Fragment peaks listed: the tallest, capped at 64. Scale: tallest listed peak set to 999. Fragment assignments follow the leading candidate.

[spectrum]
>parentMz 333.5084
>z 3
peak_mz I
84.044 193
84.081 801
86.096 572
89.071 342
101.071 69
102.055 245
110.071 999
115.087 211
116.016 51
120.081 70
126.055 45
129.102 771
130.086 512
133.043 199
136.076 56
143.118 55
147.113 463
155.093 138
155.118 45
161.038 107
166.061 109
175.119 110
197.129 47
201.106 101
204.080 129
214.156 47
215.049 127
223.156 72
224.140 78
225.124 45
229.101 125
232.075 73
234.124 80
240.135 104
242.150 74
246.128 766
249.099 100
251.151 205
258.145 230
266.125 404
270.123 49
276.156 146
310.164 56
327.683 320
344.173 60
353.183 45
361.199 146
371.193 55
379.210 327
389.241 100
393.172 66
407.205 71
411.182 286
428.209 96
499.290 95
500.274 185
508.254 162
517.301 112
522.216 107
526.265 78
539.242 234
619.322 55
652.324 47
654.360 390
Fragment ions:
- 147.11: y1 +K
- 276.16: y2 +E
- 389.24: y3 +L
- 517.30: y4 +Q
- 654.36: y5 +H
- 327.68: y5(2+)
- 232.08: b2 +AC[Carbamidomethyl]
- 129.10: y1-H2O
- 130.09: y1-NH3
- 258.15: y2-H2O
- 499.29: y4-H2O
- 500.27: y4-NH3
- 353.18: b6-H2O(2+)
- 204.08: a2
- 371.19: int(QLE)
- 379.21: int(IHQ)
- 411.18: int(C[Carbamidomethyl]IH)
- 508.25: int(HQLE)
- 539.24: int(C[Carbamidomethyl]IHQ)
- 84.04: E-H2O immonium
- 84.08: K-NH3 immonium
- 86.10: L/I immonium
- 101.07: Q immonium
- 102.06: E immonium
- 110.07: H immonium
- 133.04: C(cam) immonium
Assignment: AC[Carbamidomethyl]IHQLEK
Est. probability: 0.99
Not ruled out: none close
Formula: C42H71N13O13S; Theoretical neutral mass: 997.5015 Da; Precursor mass error: +1.9 ppm; Neutral mass: 997.503 Da; Stretches of unproven order: A1-C2

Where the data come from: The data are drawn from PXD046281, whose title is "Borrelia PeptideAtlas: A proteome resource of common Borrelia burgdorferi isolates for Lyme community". Source organism: Borreliella burgdorferi. Experimental condition: run type: fraction series; strain: B31-5A4; extract: total proteome, high pH reversed-phase fractionation; fraction: fraction 11.